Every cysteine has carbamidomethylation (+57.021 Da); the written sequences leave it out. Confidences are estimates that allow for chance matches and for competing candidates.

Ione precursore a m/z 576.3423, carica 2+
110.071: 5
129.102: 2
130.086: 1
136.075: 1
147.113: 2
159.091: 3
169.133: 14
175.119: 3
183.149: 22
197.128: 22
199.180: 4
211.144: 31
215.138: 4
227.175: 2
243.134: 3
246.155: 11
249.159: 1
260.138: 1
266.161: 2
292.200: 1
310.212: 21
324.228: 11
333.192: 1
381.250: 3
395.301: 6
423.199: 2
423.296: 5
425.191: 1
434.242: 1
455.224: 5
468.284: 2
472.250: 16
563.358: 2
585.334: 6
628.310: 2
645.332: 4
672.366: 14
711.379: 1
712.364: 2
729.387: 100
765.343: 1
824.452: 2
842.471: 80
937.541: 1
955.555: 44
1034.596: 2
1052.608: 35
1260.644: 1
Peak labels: y1+ (175.119), y2+ (246.155), y4+ (472.250), y5+ (585.334), y6+ (672.366), y7+ (729.387), y8+ (842.471), y9+ (955.555), y10+ (1052.608), b2+ (197.128), b3+ (310.212), b4+ (423.296), y4-NH3+ (455.224), y7-H2O+ (711.379), y7-NH3+ (712.364), y9-H2O+ (937.541), y10-H2O+ (1034.596), b3-H2O+ (292.200), a2+ (169.133), a4+ (395.301), internal-PL-CO (183.149), internal-LI-CO (199.180), internal-PL (211.144), internal-LI (227.175), internal-PLI (324.228), internal-PLIG (381.250), internal-PLIGS (468.284)
Top hit: VPLIGSLPEAR
Estimated probability: 99%
Other candidates: none
Modified residues: none | Formula: C52H90N14O15 | Calculated monoisotopic mass: 1150.6710 Da | Error: -0.8 ppm | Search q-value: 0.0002 | Neutral mass: 1150.670 Da | Residues the ladder does not order: P8-E9

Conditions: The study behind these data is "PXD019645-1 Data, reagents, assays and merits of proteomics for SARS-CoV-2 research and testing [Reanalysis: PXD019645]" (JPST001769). The sample was digested using trypsin. Instrument: Orbitrap Fusion Lumos.